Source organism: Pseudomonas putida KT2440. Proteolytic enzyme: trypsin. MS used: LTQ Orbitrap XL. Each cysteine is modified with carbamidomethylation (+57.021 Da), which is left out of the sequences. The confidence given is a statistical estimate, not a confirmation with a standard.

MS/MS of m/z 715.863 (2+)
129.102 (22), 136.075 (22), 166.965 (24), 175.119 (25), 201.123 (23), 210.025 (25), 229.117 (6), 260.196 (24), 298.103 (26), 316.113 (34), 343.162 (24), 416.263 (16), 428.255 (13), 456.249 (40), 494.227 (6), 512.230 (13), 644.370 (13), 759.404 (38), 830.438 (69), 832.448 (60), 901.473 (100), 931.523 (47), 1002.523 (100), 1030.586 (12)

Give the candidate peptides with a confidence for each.
EADLTAADLDAAVR
Estimated confidence: 0.90

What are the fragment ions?
y1	175.12
y4	416.26
y6	644.37
y7	759.40
y8	830.44
y9	901.47
y10	1002.52
b3	316.11
b3-H2O	298.10
b5-H2O	512.23
int(DL-CO)	201.12
int(DL)	229.12